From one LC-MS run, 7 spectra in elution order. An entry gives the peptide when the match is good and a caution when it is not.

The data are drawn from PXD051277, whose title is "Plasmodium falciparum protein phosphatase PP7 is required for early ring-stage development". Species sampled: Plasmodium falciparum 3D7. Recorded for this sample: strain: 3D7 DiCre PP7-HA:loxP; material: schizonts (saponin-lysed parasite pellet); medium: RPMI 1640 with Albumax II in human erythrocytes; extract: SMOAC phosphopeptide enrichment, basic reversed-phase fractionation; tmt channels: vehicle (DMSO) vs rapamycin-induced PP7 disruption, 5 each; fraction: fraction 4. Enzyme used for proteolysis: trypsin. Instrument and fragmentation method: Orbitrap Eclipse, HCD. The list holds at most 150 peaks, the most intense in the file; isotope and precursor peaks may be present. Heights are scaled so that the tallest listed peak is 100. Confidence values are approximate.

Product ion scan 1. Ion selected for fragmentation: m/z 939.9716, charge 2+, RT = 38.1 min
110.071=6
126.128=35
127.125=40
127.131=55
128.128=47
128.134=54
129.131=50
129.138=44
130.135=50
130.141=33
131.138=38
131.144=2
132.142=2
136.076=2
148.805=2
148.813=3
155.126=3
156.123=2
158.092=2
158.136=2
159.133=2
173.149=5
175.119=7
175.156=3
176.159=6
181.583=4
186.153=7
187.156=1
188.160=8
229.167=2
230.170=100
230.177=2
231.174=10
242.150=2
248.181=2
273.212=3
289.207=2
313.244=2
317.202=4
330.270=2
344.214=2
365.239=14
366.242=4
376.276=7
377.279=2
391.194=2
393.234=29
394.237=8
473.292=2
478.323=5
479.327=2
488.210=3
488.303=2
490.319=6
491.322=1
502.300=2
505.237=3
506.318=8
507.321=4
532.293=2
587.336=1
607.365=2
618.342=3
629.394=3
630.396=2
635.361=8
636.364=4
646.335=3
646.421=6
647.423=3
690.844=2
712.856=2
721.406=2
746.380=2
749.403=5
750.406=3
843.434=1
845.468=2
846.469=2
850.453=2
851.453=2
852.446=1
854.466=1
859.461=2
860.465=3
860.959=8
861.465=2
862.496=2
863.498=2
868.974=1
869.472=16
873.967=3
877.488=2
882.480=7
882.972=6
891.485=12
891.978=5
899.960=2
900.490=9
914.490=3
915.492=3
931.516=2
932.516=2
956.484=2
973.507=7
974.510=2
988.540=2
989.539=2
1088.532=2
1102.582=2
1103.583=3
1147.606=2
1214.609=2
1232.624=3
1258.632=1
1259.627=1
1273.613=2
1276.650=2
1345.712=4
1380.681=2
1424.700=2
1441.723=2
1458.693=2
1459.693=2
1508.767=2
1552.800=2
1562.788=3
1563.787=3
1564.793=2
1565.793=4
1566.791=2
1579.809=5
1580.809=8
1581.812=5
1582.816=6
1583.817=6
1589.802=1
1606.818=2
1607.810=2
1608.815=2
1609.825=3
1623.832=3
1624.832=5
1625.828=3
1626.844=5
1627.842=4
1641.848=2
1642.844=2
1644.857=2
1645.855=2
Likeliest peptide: (+229.16)-YIENTS(+79.97)SERNK(+229.16)
Probability: 95%
PTMs: a TMT 6/10/11-plex tag on the N-terminus, phosphorylation on S6 and a TMT 6/10/11-plex tag on K11 | Formula: C71[13C]8H130N19[15N]2O29P | Explained intensity: 68%
Labelled peaks: 230.170 is intact tag; 127.131 is reporter; 128.134 is reporter; 130.135 is reporter; 129.131 is reporter; 128.128 is reporter; 129.138 is reporter; 127.125 is reporter; 131.138 is reporter; 126.128 is reporter; 130.141 is reporter; 393.234 is b1; 365.239 is a1; 231.174 is intact tag M+1; 506.318 is b2; 635.361 is b3; 394.237 is b1 M+1; 376.276 is y1; 490.319 is y2; 646.421 is y3; 478.323 is a2; 749.403 is b4; 636.364 is b3 M+1; 507.321 is b2 M+1; 366.242 is a1 M+1; 750.406 is b4 M+1; 629.394 is y3-NH3; 647.423 is y3 M+1; 479.327 is a2 M+1; 607.365 is a3; 488.303 is b2-H2O; 136.076 is immonium Y; 932.516 is y6-H3PO4 M+1; 850.453 is b5; 630.396 is y3-NH3 M+1; 845.468 is y5-NH3; 377.279 is y1 M+1; 931.516 is y6-H3PO4; 132.142 is reporter M+1; 131.144 is reporter; 721.406 is a4; 846.469 is y5-NH3 M+1; 473.292 is y2-NH3; 851.453 is b5 M+1; 862.496 is y5; 491.322 is y2 M+1

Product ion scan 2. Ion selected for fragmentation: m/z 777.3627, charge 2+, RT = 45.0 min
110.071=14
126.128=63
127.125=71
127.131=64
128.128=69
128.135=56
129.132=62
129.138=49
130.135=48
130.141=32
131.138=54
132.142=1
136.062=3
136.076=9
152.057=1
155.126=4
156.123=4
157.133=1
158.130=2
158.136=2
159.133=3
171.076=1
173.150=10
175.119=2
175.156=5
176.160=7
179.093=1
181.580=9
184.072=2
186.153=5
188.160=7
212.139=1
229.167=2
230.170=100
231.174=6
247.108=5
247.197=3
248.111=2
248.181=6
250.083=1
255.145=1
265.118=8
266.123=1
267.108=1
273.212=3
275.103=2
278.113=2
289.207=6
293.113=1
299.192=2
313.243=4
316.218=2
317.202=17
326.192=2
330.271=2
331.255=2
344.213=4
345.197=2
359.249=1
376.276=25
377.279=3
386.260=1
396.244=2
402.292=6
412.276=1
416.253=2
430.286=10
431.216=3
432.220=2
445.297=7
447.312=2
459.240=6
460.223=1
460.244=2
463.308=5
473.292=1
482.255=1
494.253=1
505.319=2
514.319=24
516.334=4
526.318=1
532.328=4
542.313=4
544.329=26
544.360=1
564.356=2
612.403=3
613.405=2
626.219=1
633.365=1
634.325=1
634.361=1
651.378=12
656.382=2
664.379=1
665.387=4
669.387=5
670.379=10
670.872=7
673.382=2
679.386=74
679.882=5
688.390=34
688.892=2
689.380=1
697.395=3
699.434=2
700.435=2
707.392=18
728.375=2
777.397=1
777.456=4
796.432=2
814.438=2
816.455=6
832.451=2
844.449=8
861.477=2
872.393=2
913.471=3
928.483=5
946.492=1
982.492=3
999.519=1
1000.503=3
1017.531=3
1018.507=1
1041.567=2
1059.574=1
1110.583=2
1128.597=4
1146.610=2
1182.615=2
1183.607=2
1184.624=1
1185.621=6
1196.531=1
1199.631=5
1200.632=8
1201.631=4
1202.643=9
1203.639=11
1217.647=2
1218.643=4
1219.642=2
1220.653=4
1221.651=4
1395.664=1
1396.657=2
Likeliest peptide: (+229.16)-SLNYHS(+79.97)S(+79.97)K(+229.16)
Probability: 70%
Runners-up: (+229.16)-SLNY(+79.97)HS(+79.97)SK(+229.16) (25%)
Too few site-determining ions to place the modification firmly.
Labelled peaks (best match): 230.170 is intact tag; 127.125 is reporter; 128.128 is reporter; 127.131 is reporter; 126.128 is reporter; 129.132 is reporter; 128.135 is reporter; 131.138 is reporter; 129.138 is reporter; 130.135 is reporter; 130.141 is reporter; 544.329 is b3; 376.276 is y1; 707.392 is b4; 317.202 is b1; 110.071 is immonium H; 430.286 is b2; 136.076 is immonium Y; 844.449 is b5; 445.297 is y2-H3PO4; 231.174 is intact tag M+1; 402.292 is a2; 816.455 is a5; 289.207 is a1; 516.334 is a3; 913.471 is b6-H3PO4; 377.279 is y1 M+1; 728.375 is precursor-H3PO4++; 526.318 is b3-H2O; 689.380 is b4-H2O; 359.249 is y1-NH3; 412.276 is b2-H2O; 132.142 is reporter M+1

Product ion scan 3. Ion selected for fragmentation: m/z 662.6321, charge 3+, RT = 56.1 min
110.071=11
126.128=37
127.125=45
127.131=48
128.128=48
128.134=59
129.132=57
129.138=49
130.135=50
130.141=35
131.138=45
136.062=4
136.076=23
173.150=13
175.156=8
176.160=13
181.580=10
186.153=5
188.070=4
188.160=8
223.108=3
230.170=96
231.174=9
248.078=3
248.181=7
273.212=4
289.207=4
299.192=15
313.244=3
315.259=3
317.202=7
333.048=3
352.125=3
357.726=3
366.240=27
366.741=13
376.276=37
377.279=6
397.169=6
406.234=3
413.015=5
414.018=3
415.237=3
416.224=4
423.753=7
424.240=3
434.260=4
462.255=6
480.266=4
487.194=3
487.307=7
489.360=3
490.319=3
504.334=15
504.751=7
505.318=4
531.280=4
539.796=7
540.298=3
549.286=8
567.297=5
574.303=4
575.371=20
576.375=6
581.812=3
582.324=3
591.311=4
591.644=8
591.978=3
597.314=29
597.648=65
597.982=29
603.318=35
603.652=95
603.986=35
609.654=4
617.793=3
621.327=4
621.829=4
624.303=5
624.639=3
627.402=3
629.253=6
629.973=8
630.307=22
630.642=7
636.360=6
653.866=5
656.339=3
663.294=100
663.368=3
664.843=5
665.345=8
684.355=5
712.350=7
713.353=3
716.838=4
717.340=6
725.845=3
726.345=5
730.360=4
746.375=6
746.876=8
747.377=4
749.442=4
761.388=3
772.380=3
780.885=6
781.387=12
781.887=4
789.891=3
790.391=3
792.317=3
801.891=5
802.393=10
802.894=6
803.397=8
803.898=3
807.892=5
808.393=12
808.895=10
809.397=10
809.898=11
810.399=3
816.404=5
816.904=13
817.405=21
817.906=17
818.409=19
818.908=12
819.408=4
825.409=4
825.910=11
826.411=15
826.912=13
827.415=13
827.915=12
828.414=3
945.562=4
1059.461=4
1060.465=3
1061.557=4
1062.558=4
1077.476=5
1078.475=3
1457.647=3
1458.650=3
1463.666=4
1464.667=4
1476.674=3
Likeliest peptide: (+229.16)-S(+79.97)YSYYS(+79.97)DRAQK(+229.16)
Probability: 95%
PTMs: a TMT 6/10/11-plex tag on the N-terminus, phosphorylation on S1, phosphorylation on S6 and a TMT 6/10/11-plex tag on K11 | Formula: C76[13C]8H128N18[15N]2O31P2 | Explained intensity: 45%
Labelled peaks: 230.170 is intact tag; 128.134 is reporter; 129.132 is reporter; 130.135 is reporter; 129.138 is reporter; 127.131 is reporter; 128.128 is reporter; 131.138 is reporter; 127.125 is reporter; 376.276 is y1; 126.128 is reporter; 130.141 is reporter; 366.240 is y4++; 136.076 is immonium Y; 575.371 is y3; 504.334 is y2; 366.741 is y4++ M+1; 231.174 is intact tag M+1; 665.345 is y9-H3PO4++ M+1; 549.286 is b3-H3PO4; 746.876 is y10-H3PO4++ M+1; 629.973 is precursor-H3PO4+++; 712.350 is b4-H3PO4; 423.753 is y5++; 539.796 is y7-H3PO4++; 487.307 is y2-NH3; 462.255 is b2-H3PO4; 377.279 is y1 M+1; 746.375 is y10-H3PO4++; 397.169 is b1; 629.253 is b3-H2O; 576.375 is y3 M+1; 664.843 is y9-H3PO4++; 621.327 is y8-H3PO4++; 621.829 is y8-H3PO4++ M+1; 747.377 is y10-H3PO4++ M+2; 713.353 is b4-H3PO4 M+1; 357.726 is y4-NH3++; 415.237 is y5-NH3++; 540.298 is y7-H3PO4++ M+1; 792.317 is b4-H2O

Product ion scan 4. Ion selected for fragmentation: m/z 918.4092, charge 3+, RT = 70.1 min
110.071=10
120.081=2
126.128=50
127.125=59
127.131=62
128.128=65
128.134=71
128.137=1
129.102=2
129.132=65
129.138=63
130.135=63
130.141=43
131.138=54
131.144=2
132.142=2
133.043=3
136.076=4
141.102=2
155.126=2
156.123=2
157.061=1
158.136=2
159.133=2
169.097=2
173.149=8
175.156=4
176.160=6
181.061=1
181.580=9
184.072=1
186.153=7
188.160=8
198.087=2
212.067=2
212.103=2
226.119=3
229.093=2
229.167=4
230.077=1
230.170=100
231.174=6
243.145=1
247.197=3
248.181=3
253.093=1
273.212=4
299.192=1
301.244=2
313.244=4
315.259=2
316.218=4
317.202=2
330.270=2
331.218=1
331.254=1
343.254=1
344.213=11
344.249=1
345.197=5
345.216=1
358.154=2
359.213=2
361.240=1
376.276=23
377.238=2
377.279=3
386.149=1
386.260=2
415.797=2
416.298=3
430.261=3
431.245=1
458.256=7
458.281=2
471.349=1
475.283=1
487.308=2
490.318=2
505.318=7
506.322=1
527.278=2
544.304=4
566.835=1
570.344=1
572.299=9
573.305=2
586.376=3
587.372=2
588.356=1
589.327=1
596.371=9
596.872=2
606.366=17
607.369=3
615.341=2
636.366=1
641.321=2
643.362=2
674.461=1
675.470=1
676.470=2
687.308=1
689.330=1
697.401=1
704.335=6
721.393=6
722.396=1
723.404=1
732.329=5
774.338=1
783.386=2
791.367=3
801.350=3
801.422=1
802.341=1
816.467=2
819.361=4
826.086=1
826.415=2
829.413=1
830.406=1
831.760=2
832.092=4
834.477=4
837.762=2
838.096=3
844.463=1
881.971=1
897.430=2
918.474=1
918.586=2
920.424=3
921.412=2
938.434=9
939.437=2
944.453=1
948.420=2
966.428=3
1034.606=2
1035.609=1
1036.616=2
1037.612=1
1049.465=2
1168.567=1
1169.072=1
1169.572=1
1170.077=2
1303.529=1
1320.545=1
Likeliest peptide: (+229.16)-NNNC(+57.02)SFM(+15.99)S(+79.97)S(+79.97)DK(+229.16)LDTEK(+229.16)
Probability: 95%
PTMs: a TMT 6/10/11-plex tag on the N-terminus, carbamidomethylation on C4, oxidation on M7, phosphorylation on S8, phosphorylation on S9, a TMT 6/10/11-plex tag on K11 and a TMT 6/10/11-plex tag on K16 | Formula: C99[13C]12H182N25[15N]3O44P2S2 | Explained intensity: 80%
Labelled peaks: 230.170 is intact tag; 128.134 is reporter; 129.132 is reporter; 128.128 is reporter; 130.135 is reporter; 129.138 is reporter; 127.131 is reporter; 127.125 is reporter; 131.138 is reporter; 126.128 is reporter; 130.141 is reporter; 376.276 is y1; 606.366 is y3; 344.213 is b1; 938.434 is a6; 596.371 is y6++; 572.299 is b3; 505.318 is y2; 458.256 is b2; 231.174 is intact tag M+1; 721.393 is y4; 704.335 is a4; 732.329 is b4; 819.361 is b5; 544.304 is a3; 834.477 is y5; 316.218 is a1; 133.043 is immonium C(cam); 430.261 is a2; 377.279 is y1 M+1; 966.428 is b6; 801.350 is b5-H2O; 586.376 is internal-DK(+229.16)L; 791.367 is a5; 607.369 is y3 M+1; 596.872 is y6++ M+1; 487.308 is y2-H2O; 120.081 is immonium F; 573.305 is b3 M+1; 939.437 is a6 M+1; 1049.465 is b7-CH4SO; 816.467 is y5-H2O; 132.142 is reporter M+1; 948.420 is b6-H2O; 131.144 is reporter; 722.396 is y4 M+1; 128.137 is reporter; 506.322 is y2 M+1; 345.216 is b1 M+1; 723.404 is y4 M+2; 588.356 is y3-H2O; 802.341 is b5-NH3

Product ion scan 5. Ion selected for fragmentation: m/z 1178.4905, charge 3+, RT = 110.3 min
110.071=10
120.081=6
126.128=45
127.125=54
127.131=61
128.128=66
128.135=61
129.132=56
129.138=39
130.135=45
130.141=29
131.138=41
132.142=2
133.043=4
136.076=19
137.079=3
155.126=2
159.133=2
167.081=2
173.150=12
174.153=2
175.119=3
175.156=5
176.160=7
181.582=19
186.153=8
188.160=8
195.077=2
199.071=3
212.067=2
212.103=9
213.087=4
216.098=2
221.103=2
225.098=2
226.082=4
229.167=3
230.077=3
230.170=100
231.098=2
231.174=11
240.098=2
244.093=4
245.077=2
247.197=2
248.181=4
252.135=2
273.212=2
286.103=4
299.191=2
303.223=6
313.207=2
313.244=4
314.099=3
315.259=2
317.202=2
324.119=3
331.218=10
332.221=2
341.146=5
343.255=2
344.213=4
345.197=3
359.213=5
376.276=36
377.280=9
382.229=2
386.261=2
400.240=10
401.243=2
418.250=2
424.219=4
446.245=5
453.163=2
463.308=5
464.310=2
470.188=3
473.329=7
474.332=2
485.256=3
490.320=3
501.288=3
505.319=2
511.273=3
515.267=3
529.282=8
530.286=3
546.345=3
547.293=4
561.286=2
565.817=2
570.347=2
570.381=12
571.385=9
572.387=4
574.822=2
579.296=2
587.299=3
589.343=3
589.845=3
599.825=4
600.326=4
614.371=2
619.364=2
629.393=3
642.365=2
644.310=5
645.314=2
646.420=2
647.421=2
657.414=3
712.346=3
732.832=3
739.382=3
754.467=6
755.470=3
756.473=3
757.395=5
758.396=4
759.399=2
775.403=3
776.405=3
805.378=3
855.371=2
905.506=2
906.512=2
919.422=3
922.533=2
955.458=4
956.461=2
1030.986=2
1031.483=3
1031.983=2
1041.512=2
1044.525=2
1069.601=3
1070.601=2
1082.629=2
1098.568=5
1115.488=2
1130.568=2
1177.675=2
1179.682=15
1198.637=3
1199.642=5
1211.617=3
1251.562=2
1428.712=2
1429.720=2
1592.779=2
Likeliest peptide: (+229.16)-TSELDS(+79.97)EC(+57.02)YPNEEY(+79.97)NDEFFENRK(+229.16)
Probability: 35%
Runners-up: (+229.16)-TSELDS(+79.97)EC(+57.02)Y(+79.97)PNEEYNDEFFENRK(+229.16) (30%); (+229.16)-TSELDSEC(+57.02)Y(+79.97)PNEEY(+79.97)NDEFFENRK(+229.16) (10%); (+229.16)-TS(+79.97)ELDS(+79.97)EC(+57.02)YPNEEYNDEFFENRK(+229.16) (5%)
Too few site-determining ions to place the modification firmly.
Labelled peaks (best match): 230.170 is intact tag; 128.128 is reporter; 127.131 is reporter; 128.135 is reporter; 129.132 is reporter; 127.125 is reporter; 130.135 is reporter; 126.128 is reporter; 131.138 is reporter; 129.138 is reporter; 376.276 is y1; 130.141 is reporter; 136.076 is immonium Y; 231.174 is intact tag M+1; 400.240 is b2-H2O; 331.218 is b1; 377.280 is y1 M+1; 529.282 is b3-H2O; 303.223 is a1; 120.081 is immonium F; 757.395 is b5-H2O; 341.146 is internal-PNE; 758.396 is b5-H2O M+1; 600.326 is y7++ M+1; 599.825 is y7++; 547.293 is b3; 133.043 is immonium C(cam); 629.393 is y3-NH3; 775.403 is b5; 470.188 is internal-PNEE; 776.405 is b5 M+1; 1069.601 is y6; 1198.637 is y7; 137.079 is immonium Y M+1; 530.286 is b3-H2O M+1; 646.420 is y3; 1070.601 is y6 M+1; 418.250 is b2; 401.243 is b2-H2O M+1; 647.421 is y3 M+1; 132.142 is reporter M+1; 642.365 is b4-H2O; 332.221 is b1 M+1; 922.533 is y5; 759.399 is b5-H2O M+2; 905.506 is y5-NH3

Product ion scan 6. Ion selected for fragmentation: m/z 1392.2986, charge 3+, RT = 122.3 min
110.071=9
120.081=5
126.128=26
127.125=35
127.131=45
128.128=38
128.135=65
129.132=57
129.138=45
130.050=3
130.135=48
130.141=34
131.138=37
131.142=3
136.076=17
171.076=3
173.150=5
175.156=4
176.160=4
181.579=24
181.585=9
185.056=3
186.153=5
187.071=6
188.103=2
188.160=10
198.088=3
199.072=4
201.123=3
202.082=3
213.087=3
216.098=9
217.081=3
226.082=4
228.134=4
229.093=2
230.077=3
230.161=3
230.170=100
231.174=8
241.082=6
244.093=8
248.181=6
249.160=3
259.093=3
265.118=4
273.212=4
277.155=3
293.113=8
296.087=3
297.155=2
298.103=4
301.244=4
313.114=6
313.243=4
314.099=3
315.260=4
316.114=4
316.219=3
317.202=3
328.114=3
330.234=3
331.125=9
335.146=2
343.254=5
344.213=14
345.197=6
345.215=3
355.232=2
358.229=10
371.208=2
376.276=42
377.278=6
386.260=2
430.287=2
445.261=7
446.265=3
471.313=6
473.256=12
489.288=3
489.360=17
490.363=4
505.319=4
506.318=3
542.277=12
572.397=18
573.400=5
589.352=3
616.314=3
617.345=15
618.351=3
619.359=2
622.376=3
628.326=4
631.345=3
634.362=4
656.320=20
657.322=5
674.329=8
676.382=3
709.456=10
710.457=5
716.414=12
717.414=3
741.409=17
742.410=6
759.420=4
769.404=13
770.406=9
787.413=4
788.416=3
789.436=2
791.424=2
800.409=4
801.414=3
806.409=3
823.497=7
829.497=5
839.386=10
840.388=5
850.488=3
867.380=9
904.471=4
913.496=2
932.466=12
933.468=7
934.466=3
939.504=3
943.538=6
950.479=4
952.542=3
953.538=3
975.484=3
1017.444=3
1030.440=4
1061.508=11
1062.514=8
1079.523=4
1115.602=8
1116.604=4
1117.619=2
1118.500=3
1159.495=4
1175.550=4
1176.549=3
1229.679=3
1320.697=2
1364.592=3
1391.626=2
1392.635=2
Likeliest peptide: (+229.16)-NES(+79.97)NIYENTDNTLSGISNEGEEYIYENHM(+15.99)LK(+229.16)
Probability: 90%
PTMs: a TMT 6/10/11-plex tag on the N-terminus, phosphorylation on S3, oxidation on M29 and a TMT 6/10/11-plex tag on K31 | Formula: C169[13C]8H271N42[15N]2O68PS | Explained intensity: 68%
Labelled peaks: 230.170 is intact tag; 128.135 is reporter; 129.132 is reporter; 130.135 is reporter; 129.138 is reporter; 127.131 is reporter; 376.276 is y1; 128.128 is reporter; 131.138 is reporter; 127.125 is reporter; 130.141 is reporter; 126.128 is reporter; 656.320 is b4-H3PO4; 572.397 is y3-CH4SO; 489.360 is y2; 136.076 is immonium Y; 344.213 is b1; 769.404 is b5-H3PO4; 542.277 is b3-H3PO4; 473.256 is b2; 932.466 is b6-H3PO4; 1061.508 is b7-H3PO4; 709.456 is y4-CH4SO; 839.386 is a5; 770.406 is b5-H3PO4 M+1; 110.071 is immonium H; 331.125 is internal-NTD; 867.380 is b5; 1115.602 is y7-CH4SO; 231.174 is intact tag M+1; 1062.514 is b7-H3PO4 M+1; 933.468 is b6-H3PO4 M+1; 823.497 is y5-CH4SO; 445.261 is a2; 313.114 is internal-NTD-H2O; 377.278 is y1 M+1; 657.322 is b4-H3PO4 M+1; 573.400 is y3-CH4SO M+1; 710.457 is y4-CH4SO M+1; 840.388 is a5 M+1; 1175.550 is b8-H3PO4; 1159.495 is b7; 316.114 is internal-EGE; 298.103 is internal-EGE-H2O; 1116.604 is y7-CH4SO M+1; 1030.440 is b6; 490.363 is y2 M+1; 952.542 is y6-CH4SO; 1176.549 is b8-H3PO4 M+1; 316.219 is a1; 953.538 is y6-CH4SO M+1; 934.466 is b6-H3PO4 M+2; 345.215 is b1 M+1; 131.142 is reporter; 446.265 is a2 M+1

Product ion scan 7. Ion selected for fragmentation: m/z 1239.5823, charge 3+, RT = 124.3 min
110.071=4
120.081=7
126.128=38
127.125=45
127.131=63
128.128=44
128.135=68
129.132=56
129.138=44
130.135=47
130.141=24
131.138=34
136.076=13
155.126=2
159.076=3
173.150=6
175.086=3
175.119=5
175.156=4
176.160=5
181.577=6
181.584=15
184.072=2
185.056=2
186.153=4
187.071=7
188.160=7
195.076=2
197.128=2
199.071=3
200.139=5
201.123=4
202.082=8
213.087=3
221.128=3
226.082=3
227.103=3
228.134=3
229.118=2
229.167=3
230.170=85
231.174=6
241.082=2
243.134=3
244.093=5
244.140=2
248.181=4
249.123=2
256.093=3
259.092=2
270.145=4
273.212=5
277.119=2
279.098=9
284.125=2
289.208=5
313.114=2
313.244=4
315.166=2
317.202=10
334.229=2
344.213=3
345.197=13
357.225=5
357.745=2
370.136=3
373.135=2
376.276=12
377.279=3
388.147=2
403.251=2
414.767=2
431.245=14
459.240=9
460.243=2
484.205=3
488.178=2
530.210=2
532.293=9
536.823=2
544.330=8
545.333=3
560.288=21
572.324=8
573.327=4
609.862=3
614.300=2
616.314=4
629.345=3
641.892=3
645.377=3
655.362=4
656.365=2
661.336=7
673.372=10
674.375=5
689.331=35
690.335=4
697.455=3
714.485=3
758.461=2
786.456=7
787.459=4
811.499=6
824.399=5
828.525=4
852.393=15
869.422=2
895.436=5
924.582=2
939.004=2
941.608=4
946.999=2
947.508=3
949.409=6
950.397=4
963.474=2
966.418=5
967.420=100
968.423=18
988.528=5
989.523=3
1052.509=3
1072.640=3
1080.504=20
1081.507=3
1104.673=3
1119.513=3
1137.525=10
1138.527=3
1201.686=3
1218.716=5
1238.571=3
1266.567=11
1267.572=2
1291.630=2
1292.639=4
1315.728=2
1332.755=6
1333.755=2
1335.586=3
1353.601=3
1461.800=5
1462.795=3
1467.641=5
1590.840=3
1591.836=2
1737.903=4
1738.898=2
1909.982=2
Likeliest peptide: (+229.16)-SNEEYDIGESNIEATFEENNYLNK(+229.16)LS(+79.97)R
Probability: 99%
PTMs: a TMT 6/10/11-plex tag on the N-terminus, a TMT 6/10/11-plex tag on K24 and phosphorylation on S26 | Formula: C151[13C]8H245N38[15N]2O60P | Explained intensity: 78%
Labelled peaks: 967.420 is b6; 230.170 is intact tag; 128.135 is reporter; 127.131 is reporter; 129.132 is reporter; 130.135 is reporter; 127.125 is reporter; 129.138 is reporter; 128.128 is reporter; 126.128 is reporter; 689.331 is b4; 131.138 is reporter; 130.141 is reporter; 560.288 is b3; 1080.504 is b7; 968.423 is b6 M+1; 852.393 is b5; 431.245 is b2; 136.076 is immonium Y; 1266.567 is b9; 1137.525 is b8; 317.202 is b1; 279.098 is internal-YD; 532.293 is a3; 202.082 is internal-SN; 661.336 is a4; 187.071 is internal-GE; 120.081 is immonium F; 231.174 is intact tag M+1; 949.409 is b6-H2O; 1332.755 is y9-H3PO4; 175.119 is y1; 289.208 is a1; 1461.800 is y10-H3PO4; 1467.641 is b11; 1218.716 is y8-H3PO4; 357.225 is y3-H3PO4; 824.399 is a5; 200.139 is internal-NI-CO; 244.093 is internal-NE; 828.525 is y5-H3PO4; 1737.903 is y12-H3PO4; 201.123 is internal-DI-CO; 690.335 is b4 M+1; 941.608 is y6-H3PO4; 950.397 is b6-NH3; 221.128 is internal-TF-CO; 1590.840 is y11-H3PO4; 1104.673 is y7-H3PO4; 243.134 is internal-IE; 1052.509 is a7; 1353.601 is b10; 1138.527 is b8 M+1; 1119.513 is b8-H2O; 609.862 is y8-H3PO4++; 1462.795 is y10-H3PO4 M+1; 228.134 is internal-NI; 226.082 is internal-NE-H2O; 1335.586 is b10-H2O; 159.076 is internal-GE-CO; 1081.507 is b7 M+1; 714.485 is y4-H3PO4; 1238.571 is a9; 241.082 is internal-EE-H2O; 1333.755 is y9-H3PO4 M+1; 244.140 is y2-H3PO4; 1267.572 is b9 M+1; 403.251 is a2; 249.123 is internal-TF; 373.135 is internal-NEE; 229.118 is internal-DI; 259.092 is internal-EE; 414.767 is y5-H3PO4++; 1738.898 is y12-H3PO4 M+1; 357.745 is y4-H3PO4++; 1909.982 is y14-H3PO4; 388.147 is internal-GESN; 1591.836 is y11-H3PO4 M+1; 277.119 is internal-FE; 184.072 is internal-SN-H2O; 315.166 is internal-SNI